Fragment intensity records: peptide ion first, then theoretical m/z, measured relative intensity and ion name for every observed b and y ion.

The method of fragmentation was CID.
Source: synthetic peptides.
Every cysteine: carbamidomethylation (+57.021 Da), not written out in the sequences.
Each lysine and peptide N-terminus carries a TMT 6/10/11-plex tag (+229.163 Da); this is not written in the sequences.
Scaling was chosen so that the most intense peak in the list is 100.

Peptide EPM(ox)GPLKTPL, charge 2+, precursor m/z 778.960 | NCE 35
229.155	4	y2
330.202	5	y3
359.213	96	b1
449.302	2	y6²⁺
456.266	4	b2
477.813	2	y7²⁺
551.331	1	y8²⁺
599.857	53	y9²⁺
603.301	7	b3
614.362	67	b7²⁺
660.322	8	b4
664.886	100	b8²⁺
687.460	14	y4
713.412	6	b9²⁺
757.375	28	b5
800.544	1	y5
870.459	7	b6
897.597	18	y6
954.619	29	y7
1101.654	2	y8
1198.707	81	y9
1227.717	3	b7
1328.765	5	b8

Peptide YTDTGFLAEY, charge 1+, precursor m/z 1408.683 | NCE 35
393.234	1	b1
494.281	4	b2
609.308	46	b3
710.356	12	b4
767.377	21	b5
914.446	65	b6
1027.530	80	b7
1098.567	77	b8
1227.609	100	b9

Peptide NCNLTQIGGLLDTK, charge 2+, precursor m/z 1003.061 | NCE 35
344.213	5	b1
376.276	14	y1
477.323	100	y2
504.244	7	b2
592.350	19	y3
618.287	23	b3
705.434	17	y4
731.371	27	b4
818.518	7	y5
831.458	4	y13²⁺
832.418	25	b5
875.540	19	y6
932.561	98	y7
960.477	61	b6
1045.646	39	y8
1073.561	53	b7
1130.583	14	b8
1173.704	12	y9
1187.604	11	b9
1274.752	27	y10
1300.688	17	b10
1387.836	7	y11
1413.772	15	b11
1501.879	5	y12
1528.799	65	b12
1629.847	5	b13
1661.909	4	y13

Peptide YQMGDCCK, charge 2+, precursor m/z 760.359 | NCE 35
376.276	8	y1
393.234	19	b1
521.292	30	b2
536.306	9	y2
652.333	15	b3
696.337	100	y3
709.354	8	b4
811.364	7	y4
824.381	99	b5
868.385	31	y5
984.412	5	b6
999.426	28	y6
1127.484	17	y7
1144.442	4	b7

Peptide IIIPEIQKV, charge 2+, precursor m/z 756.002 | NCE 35
343.254	24	b1
456.338	48	b2
471.795	1	y6²⁺
475.344	5	y2
569.422	55	b3
603.403	6	y3
697.463	14	b8²⁺
716.487	11	y4
795.518	6	b5
845.529	2	y5
908.602	3	b6
942.582	100	y6
1036.660	3	b7
1055.666	22	y7
1168.750	24	y8

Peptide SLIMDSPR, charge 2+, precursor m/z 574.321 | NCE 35
175.119	6	y1
272.172	3	y2
317.202	3	b1
359.204	82	y3
430.286	5	b2
474.231	1	y4
543.370	9	b3
605.271	3	y5
674.411	5	b4
718.355	4	y6
789.438	100	b5
831.439	3	y7
876.470	11	b6
973.523	2	b7

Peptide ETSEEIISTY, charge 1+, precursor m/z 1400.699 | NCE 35
460.260	2	b2
547.292	4	b3
676.335	19	b4
805.378	77	b5
918.462	96	b6
1031.546	100	b7
1118.578	32	b8
1219.625	10	b9